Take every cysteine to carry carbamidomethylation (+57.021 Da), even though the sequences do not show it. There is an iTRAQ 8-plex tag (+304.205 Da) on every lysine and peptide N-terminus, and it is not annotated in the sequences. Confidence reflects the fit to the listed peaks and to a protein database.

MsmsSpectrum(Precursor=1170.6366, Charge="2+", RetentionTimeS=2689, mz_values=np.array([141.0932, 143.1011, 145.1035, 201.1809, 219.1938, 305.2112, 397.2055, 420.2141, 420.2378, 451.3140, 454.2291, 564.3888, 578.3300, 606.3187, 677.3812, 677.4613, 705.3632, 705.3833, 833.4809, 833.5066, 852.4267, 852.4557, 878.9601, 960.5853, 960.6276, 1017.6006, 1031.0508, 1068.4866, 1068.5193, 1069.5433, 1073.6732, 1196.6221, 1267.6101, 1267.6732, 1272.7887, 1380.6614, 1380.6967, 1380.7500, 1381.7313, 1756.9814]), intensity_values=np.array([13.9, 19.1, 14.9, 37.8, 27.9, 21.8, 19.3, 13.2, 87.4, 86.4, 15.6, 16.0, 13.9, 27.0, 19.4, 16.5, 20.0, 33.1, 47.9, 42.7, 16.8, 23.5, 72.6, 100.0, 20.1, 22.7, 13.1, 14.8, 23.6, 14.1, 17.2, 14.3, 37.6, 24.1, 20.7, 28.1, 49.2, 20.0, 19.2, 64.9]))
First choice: DWVFTDQALPADLIK
Match probability: 0.99
Mods: only the fixed ones | Monoisotopic mass: 2339.2987 Da | Matched intensity: 49% | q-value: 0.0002
Assignments: cleaved tag at 305.2112 | internal-LPAD at 397.2055 | b1 at 420.2378 | y1 at 451.3140 | y2 at 564.3888 | a2 at 578.3300 | b2 at 606.3187 | a3 at 677.3812 | b3 at 705.3833 | b4 at 852.4557 | y6 at 960.5853 | b6 at 1068.5193 | y7 at 1073.6732 | b8 at 1267.6101 | y9 at 1272.7887 | b9 at 1380.6967

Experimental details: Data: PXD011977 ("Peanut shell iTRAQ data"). Sample species: Arachis hypogaea. Experimental condition: run type: fraction series; material: shell; extract: high-pH reversed-phase peptide fraction; itraq channels: mixed treatment conditions. Digestion of the proteins employed trypsin. Acquisition instrument: TripleTOF 5600.